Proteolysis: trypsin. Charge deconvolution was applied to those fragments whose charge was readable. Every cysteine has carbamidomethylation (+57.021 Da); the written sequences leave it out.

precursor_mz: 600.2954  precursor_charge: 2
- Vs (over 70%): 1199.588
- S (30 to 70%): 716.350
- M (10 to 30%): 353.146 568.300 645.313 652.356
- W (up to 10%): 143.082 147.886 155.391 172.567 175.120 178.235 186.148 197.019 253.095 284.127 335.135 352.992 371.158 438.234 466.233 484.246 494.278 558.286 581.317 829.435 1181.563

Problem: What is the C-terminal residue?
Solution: R (arginine).

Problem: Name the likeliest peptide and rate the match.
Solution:
* [Gln->pyro-Glu]-QATSIASHM[Oxidation]VR - 99%

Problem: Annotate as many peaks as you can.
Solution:
| m/z | ion |
|---|---|
| 175.120 | y1 |
| 284.127 | b3 |
| 353.146 | b4-H2O |
| 371.158 | b4 |
| 466.233 | b5-H2O |
| 484.246 | b5 |
| 558.286 | y4 |
| 568.300 | precursor-CH4SO^2 |
| 581.317 | y5-CH4SO |
| 645.313 | y5 |
| 652.356 | y6-CH4SO |
| 716.350 | y6 |
| 829.435 | y7 |
| 1199.588 | precursor |